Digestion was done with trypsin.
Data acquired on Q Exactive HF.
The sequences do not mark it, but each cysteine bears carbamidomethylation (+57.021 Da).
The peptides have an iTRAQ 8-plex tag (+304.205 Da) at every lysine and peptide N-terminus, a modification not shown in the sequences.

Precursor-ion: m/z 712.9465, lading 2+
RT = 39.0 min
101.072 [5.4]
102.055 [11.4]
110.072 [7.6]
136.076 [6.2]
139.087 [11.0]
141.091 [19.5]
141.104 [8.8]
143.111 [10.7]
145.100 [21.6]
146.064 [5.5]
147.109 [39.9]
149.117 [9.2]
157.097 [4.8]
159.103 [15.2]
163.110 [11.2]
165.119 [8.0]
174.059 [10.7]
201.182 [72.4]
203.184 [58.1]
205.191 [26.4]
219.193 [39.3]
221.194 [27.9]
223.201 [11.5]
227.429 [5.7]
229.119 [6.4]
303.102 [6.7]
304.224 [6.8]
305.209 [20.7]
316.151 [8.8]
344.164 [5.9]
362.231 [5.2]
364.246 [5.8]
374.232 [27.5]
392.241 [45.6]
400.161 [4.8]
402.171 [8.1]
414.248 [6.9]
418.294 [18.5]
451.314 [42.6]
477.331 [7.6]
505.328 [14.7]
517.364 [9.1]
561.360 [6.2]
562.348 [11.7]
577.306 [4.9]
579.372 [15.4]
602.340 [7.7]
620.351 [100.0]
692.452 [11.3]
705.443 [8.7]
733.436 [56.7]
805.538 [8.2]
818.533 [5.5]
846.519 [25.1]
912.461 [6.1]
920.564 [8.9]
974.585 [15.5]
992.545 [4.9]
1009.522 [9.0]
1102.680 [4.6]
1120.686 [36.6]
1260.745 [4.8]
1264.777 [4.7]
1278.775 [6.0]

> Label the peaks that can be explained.
m/z 451.314: y1 +K
m/z 579.372: y2 +Q
m/z 692.452: y3 +I
m/z 805.538: y4 +L
m/z 920.564: y5 +D
m/z 392.241: b1 +S
m/z 505.328: b2 +I
m/z 620.351: b3 +D
m/z 733.436: b4 +L
m/z 846.519: b5 +I
m/z 561.360: y2-H2O
m/z 562.348: y2-NH3
m/z 602.340: b3-H2O
m/z 364.246: a1
m/z 477.331: a2
m/z 705.443: a4
m/z 101.072: immonium Q
m/z 305.209: tag ion

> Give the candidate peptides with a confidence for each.
SIDLIQK
Probability correct: 99%
Competing matches: -

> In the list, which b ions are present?
b1, b2, b3, b4 and b5.